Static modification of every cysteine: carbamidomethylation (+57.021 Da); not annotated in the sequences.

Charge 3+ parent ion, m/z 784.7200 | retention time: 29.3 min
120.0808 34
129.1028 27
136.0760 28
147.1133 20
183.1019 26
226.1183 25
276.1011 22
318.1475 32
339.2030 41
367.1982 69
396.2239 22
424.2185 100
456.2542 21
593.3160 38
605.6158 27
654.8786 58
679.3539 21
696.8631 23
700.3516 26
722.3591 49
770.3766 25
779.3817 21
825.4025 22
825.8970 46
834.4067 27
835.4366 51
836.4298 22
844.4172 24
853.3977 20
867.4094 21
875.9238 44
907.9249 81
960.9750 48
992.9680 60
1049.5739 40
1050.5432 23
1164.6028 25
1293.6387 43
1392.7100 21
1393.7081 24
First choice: QAALGIMQM[+15.9949]VEDTLIEHAHTK (85%); else something unlisted (15%)
Modifications: oxidation on M9
Chemical formula: C100H166N28O33S2
Calculated mass: 2351.1614 Da
Share of listed intensity explained: 50%
Taxon: Homo sapiens
Order not shown by the fragments: Q1-M7, T13-L14, A18-T20
Annotated peaks: y1 147.1133 | y4 456.2542 | y5 593.3160 | y6 722.3591 | y7 835.4366 | y9 1049.5739 | y10 1164.6028 | y11 1293.6387 | y12 1392.7100 | y12++ 696.8631 | y13++ 770.3766 | y14++ 834.4067 | y1-H2O 129.1028 | y14-H2O++ 825.4025 | y14-NH3++ 825.8970 | b4-NH3 367.1982 | b5-NH3 424.2185 | int. QM[+15.9949] 276.1011 | y12 iso1 1393.7081

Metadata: This one is from Homo sapiens. The peptides come from proteins digested with trypsin. Spectra were acquired by HCD fragmentation.